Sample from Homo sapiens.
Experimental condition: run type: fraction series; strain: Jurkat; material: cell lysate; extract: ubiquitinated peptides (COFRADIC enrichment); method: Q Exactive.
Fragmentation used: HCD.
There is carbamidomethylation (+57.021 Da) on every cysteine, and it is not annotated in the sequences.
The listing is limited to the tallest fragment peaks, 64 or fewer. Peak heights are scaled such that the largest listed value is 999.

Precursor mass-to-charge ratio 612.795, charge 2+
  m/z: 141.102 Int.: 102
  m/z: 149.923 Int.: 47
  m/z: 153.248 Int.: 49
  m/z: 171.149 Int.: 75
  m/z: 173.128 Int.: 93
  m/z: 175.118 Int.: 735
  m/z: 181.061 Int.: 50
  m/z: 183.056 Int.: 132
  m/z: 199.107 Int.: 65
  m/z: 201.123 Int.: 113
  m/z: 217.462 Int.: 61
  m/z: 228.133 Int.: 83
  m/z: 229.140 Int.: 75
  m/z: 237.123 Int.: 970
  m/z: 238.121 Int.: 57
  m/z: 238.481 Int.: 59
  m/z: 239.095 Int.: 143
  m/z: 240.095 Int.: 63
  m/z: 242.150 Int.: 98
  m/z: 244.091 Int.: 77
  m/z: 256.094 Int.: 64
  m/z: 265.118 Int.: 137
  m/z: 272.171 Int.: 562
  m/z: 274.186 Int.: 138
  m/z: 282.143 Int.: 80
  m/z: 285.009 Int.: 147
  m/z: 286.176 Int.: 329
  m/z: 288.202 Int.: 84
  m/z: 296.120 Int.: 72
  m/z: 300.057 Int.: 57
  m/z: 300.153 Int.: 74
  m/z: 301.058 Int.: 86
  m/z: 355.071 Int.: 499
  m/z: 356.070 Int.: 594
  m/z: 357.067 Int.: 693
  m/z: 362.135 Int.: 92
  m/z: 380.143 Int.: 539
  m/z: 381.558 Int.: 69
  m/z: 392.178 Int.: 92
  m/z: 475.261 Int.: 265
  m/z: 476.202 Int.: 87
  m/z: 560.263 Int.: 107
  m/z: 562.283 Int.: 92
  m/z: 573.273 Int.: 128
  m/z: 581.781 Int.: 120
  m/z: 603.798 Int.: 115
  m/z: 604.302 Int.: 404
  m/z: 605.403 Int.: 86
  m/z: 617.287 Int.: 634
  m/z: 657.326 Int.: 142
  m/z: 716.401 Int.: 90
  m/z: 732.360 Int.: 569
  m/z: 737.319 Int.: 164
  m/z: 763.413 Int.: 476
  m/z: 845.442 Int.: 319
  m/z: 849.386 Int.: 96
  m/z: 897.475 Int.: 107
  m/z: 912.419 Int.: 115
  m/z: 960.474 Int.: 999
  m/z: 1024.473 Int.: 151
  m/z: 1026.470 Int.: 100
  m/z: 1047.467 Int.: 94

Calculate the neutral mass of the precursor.
The m/z less the proton mass (1.00728), all multiplied by 2, is 1223.575 Da.

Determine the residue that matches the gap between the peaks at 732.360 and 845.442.
Peak-to-peak difference 113.082; matches leucine or isoleucine (L/I), residue mass 113.084.

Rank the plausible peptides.
TYDLQESNVR - very high, 99%

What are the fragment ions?
m/z 175.118: y1
m/z 274.186: y2
m/z 475.261: y4
m/z 604.302: y5
m/z 732.360: y6
m/z 845.442: y7
m/z 960.474: y8
m/z 265.118: b2
m/z 380.143: b3
m/z 362.135: b3-18
m/z 237.123: a2
m/z 242.150: LQ internal
m/z 392.178: YDL internal

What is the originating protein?
Septin-6 (SEPTIN6, Q14141), residues 85 to 94.